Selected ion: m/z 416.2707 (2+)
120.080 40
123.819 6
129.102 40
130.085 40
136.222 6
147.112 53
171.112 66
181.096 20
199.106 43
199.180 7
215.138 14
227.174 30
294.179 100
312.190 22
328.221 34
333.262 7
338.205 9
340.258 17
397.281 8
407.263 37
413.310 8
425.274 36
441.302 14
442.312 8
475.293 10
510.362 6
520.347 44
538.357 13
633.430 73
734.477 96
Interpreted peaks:
294.179 → y2
171.112 → int(PT-CO)
147.112 → y1
520.347 → y4
199.106 → int(PT)
120.080 → F immonium
129.102 → y1-H2O
130.085 → y1-NH3
407.263 → y3
425.274 → b4
328.221 → int(TLL)
227.174 → int(LL)
312.190 → b3
181.096 → int(PT-H2O)
215.138 → int(TL)
538.357 → b5
397.281 → a4
199.180 → int(LL-CO)
510.362 → a5
Proposed peptide: IPTLLFK
P(correct): 60%
Other candidates: PITLLFK [30%]
Two adjacent residues could be the other way round.
Observed mass: 830.527 Da

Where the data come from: Sample species: Caenorhabditis elegans. The sample: material: embryos; treatment: heat stress (26 °C); extract: GFP-Trap immunoprecipitation. The peptides come from proteins digested with trypsin. Mass spectrometer: Orbitrap Exploris 480. Fragmentation method: HCD.